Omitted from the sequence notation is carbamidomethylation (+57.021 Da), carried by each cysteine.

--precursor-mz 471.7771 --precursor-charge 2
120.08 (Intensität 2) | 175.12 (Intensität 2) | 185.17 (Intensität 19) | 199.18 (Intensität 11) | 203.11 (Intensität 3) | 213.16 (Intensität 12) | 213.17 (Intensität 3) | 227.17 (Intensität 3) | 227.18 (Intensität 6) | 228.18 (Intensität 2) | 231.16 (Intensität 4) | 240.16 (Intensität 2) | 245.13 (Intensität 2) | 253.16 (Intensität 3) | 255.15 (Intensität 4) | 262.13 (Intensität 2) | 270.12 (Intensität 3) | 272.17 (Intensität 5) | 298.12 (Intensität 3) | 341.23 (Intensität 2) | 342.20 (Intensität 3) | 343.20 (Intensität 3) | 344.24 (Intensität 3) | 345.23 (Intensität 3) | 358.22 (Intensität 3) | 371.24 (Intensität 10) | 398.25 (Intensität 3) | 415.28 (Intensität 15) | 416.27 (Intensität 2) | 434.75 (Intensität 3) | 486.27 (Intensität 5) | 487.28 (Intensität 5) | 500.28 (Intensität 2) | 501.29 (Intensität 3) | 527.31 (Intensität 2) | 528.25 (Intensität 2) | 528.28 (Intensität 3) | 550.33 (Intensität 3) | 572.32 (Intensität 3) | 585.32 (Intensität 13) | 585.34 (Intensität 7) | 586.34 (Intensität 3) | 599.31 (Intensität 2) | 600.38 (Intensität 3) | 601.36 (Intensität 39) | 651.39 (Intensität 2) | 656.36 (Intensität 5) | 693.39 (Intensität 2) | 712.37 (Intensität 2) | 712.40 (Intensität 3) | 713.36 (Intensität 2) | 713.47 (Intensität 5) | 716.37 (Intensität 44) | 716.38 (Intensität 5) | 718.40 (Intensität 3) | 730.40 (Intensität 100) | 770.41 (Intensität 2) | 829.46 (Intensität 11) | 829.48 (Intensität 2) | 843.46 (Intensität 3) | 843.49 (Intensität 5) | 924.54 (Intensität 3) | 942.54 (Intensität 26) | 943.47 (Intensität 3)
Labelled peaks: y1 at 175.12, a2 at 199.18, y2-NH3 at 255.15, y2 at 272.17, b3 at 358.22, y3 at 371.24, y4 at 486.27, b5 at 572.32, y5 at 585.34, y6 at 716.38, y7 at 829.46
Shortlist:
* ILMVDVPR [0.90]
Mods: none
Theoretical neutral mass: 941.5368 Da
Mass error: +3.0 ppm
Intensity explained: 14%
Bonds covered: 7 of 7
Order not shown by the fragments: none

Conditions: This one is from Taenia hydatigena. The study compares the proteomes of two parts of the larval cyst (Cysticercus tenuicollis) of the canine tapeworm Taenia hydatigena: the scolex (CS) and the cyst without the scolex (CWS). The cysts were collected from the mesentery of slaughtered sheep and profiled by label-free LC-MS/MS, with selected proteins validated by Western blotting. Digest: trypsin. Data were collected on TripleTOF 5600.